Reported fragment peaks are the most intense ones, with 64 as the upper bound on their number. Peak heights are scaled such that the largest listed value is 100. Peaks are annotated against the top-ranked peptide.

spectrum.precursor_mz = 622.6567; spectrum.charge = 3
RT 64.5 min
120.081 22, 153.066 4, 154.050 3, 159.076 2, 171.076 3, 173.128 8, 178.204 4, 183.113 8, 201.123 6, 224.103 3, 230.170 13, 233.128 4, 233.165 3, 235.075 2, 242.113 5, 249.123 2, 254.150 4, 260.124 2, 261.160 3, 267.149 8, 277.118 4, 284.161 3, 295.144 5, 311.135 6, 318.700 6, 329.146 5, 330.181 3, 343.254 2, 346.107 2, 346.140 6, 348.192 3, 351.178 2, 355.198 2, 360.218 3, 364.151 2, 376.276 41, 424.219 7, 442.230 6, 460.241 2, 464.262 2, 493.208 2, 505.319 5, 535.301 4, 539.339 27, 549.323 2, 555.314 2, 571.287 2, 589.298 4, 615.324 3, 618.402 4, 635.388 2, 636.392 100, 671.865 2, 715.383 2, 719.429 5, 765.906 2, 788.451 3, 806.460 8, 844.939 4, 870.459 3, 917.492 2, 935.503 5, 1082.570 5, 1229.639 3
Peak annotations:
636.39	y(3)
376.28	y(1)
539.34	y(2)
120.08	imm. F
230.17	intact tag
267.15	int(FF-CO)
806.46	y(5)-CH4SO
183.11	b(2)-H2O
173.13	a(2)
442.23	b(5)-H2O
201.12	b(2)
318.70	y(3)++
346.14	int(FES-H2O)
242.11	int(SAT-H2O)
295.14	int(FF)
719.43	y(4)-CH4SO
935.50	y(6)-CH4SO
1082.57	y(7)-CH4SO
254.15	b(3)-H2O
277.12	int(FE)
1229.64	y(8)-CH4SO
348.19	int(SIF)
870.46	y(5)
330.18	int(SIF-H2O)
261.16	int(IF)
233.17	int(IF-CO)
555.31	b(6)-H2O
235.08	int(SM[Oxidation])
249.12	int(FE-CO)
159.08	int(SA)
364.15	int(FES)
460.24	b(5)
260.12	int(SAT)
355.20	b(4)-H2O
Top candidate: ISATSIFFESM[Oxidation]PYK[TMT6plex]
Estimated confidence: 90%
Modified residues: oxidation on M11 and a TMT 6/10/11-plex tag on K14
Chemical formula: C84[13C]4H133N16[15N]O25S
Calculated monoisotopic mass: 1864.9484 Da
Bond coverage: 6 of 13
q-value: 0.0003
Neutral mass: 1864.948 Da
Stretches of unproven order: I1-S2, A3-S5, I6-E9, S10-M11

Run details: Species: Mus musculus. The sample: run type: fraction series; material: liver; genotype: Hlcs floxed; time: 24 h fasted; tmt mix: eGFP-injected control and iCre-injected Hlcs liver knockout; fraction: 8. The digest was prepared with trypsin. The fragmentation method was HCD, and the measurements were made on Orbitrap Fusion Lumos.